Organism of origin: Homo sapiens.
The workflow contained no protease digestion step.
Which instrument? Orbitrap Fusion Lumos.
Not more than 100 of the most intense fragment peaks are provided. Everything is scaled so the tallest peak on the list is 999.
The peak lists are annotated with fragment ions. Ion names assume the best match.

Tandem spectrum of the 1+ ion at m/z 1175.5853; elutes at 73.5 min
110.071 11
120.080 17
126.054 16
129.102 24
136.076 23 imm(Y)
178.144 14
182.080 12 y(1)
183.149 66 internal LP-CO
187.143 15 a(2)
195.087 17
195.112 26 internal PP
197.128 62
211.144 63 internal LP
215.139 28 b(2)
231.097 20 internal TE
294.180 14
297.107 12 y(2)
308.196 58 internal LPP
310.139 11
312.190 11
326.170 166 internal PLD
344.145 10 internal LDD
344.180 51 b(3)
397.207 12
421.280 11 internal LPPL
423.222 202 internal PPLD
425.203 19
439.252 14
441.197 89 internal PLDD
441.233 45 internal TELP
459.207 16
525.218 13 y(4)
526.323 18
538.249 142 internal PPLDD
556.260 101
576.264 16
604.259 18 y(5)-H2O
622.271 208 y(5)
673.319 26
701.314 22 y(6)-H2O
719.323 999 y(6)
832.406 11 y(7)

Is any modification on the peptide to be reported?
No modification to report.

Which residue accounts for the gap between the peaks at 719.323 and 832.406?
The interval measures 113.083 and matches leucine or isoleucine (L/I), residue mass 113.084.

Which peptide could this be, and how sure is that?
1. LTELPPLDDY (prob. 99%)